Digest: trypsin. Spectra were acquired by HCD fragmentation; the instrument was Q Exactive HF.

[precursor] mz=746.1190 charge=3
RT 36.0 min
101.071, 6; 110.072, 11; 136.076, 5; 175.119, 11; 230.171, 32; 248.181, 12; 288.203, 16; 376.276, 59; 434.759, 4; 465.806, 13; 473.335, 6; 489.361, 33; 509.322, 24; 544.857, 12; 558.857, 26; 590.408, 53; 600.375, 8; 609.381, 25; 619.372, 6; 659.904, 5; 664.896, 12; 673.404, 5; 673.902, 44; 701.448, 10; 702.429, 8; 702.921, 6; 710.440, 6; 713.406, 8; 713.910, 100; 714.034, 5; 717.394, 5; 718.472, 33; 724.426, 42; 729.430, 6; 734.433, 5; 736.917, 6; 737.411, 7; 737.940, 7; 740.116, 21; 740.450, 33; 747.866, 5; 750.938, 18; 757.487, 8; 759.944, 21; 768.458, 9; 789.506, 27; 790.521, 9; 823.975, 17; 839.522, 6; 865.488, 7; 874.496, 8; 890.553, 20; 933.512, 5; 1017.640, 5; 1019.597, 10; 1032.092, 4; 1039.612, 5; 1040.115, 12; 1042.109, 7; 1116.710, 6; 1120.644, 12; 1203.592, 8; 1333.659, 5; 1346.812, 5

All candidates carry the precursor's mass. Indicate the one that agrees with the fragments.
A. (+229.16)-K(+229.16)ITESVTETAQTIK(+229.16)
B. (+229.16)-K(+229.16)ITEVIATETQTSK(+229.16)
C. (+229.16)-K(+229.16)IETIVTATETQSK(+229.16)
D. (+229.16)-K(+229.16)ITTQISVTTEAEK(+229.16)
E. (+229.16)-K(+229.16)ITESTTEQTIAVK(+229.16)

The answer is (+229.16)-K(+229.16)ITESVTETAQTIK(+229.16), option A. The number of matched b and y ions is 19 for A, 2 for B, 2 for C, 1 for D and 4 for E.

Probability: 99%
Annotated peaks: y1 = 376.276, y2 = 489.361, y3 = 590.408, y4 = 718.472, y5 = 789.506, y6 = 890.553, y7 = 1019.597, y8 = 1120.644, b4 2+ = 465.806, b5 = 1017.640, b5 2+ = 509.322, b6 = 1116.710, b6 2+ = 558.857, b7 2+ = 609.381, b8 2+ = 673.902, b9 2+ = 724.426, b10 2+ = 759.944, b11 2+ = 823.975, b12 2+ = 874.496, y4-NH3 = 701.448, b7-H2O 2+ = 600.375, b8-H2O 2+ = 664.896, b10-H2O 2+ = 750.938, b12-H2O 2+ = 865.488, prec-H2O 3+ = 740.116, prec-NH3 3+ = 740.450, imm. Q = 101.071, whole tag = 230.171